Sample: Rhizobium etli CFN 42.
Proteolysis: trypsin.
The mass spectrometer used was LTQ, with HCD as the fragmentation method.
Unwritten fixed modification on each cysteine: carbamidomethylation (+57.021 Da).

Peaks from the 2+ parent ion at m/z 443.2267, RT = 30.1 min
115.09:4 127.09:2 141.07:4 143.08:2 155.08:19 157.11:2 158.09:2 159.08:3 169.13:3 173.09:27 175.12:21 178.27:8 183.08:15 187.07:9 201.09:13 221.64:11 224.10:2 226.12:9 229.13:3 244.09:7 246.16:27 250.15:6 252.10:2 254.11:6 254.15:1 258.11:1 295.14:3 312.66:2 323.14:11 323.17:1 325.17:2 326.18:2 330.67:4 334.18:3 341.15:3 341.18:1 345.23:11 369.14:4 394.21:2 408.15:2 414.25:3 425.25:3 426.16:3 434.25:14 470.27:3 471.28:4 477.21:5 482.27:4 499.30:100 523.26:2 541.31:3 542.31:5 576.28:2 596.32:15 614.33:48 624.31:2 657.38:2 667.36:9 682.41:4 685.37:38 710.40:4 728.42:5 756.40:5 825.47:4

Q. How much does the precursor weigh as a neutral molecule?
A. It comes to 884.439 Da, via (m/z − 1.00728) × 2.

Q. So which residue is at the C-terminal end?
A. R, arginine.

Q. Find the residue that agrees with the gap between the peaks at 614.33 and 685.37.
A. gap=71.04; residue=alanine (A); residue mass=71.04

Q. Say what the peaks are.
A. 115.09 internal-AA-CO, 127.09 internal-GP-CO, 143.08 internal-AA, 155.08 internal-GP, 157.11 y1-H2O+, 158.09 y1-NH3+, 159.08 internal-AD-CO, 173.09 a2+, 175.12 y1+, 183.08 b2-H2O+, 187.07 internal-AD, 201.09 b2+, 221.64 y4++, 229.13 y2-NH3+, 244.09 internal-ADG, 246.16 y2+, 250.15 y5++, 254.11 b3-H2O+, 254.15 internal-GPV, 258.11 internal-AAD, 334.18 y7-H2O++, 341.15 internal-ADGP, 345.23 y3+, 369.14 b4-H2O+, 425.25 y4-NH3+, 426.16 b5-H2O+, 482.27 y5-NH3+, 499.30 y5+, 596.32 y6-H2O+, 614.33 y6+, 667.36 y7-H2O+, 685.37 y7+, 756.40 y8+

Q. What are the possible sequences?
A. EAADGPVAR
Match probability: 99%
Competing matches: none in contention

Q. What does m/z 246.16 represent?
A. m/z 246.16 corresponds to y2+, i.e. the last 2 residues (AR), charge 1+.

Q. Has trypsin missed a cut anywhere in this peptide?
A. Count: 0.